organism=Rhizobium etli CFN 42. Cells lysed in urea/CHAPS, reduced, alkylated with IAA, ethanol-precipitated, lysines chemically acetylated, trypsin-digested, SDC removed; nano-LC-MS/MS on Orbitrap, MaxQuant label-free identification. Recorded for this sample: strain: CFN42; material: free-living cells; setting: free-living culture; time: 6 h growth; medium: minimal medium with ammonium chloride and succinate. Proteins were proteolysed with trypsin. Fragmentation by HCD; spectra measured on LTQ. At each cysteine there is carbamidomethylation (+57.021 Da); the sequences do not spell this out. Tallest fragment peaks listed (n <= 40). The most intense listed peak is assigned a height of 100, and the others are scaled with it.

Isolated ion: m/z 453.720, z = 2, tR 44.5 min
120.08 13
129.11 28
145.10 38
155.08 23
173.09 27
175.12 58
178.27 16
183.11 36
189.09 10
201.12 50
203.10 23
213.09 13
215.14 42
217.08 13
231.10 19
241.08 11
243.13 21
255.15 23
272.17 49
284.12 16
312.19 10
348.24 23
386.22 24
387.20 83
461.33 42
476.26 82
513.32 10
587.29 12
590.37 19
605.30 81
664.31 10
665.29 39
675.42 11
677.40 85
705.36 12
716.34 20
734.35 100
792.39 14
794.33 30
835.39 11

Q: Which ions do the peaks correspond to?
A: y_1 = 175.12, y_2 = 272.17, y_4 = 476.26, y_5 = 605.30, y_6 = 734.35, y_7 = 835.39, b_2 = 173.09, y_2-NH3 = 255.15, y_5-H2O = 587.29, y_6-H2O = 716.34, b_2-H2O = 155.08, b_3-H2O = 284.12, a_2 = 145.10, int TE-CO = 203.10, int TE-H2O = 213.09, int TE = 231.10, immonium F = 120.08

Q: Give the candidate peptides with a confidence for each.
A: ATEEGFPR
ID confidence: 99%

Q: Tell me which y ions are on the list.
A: y1, y2, y4, y5, y6 and y7.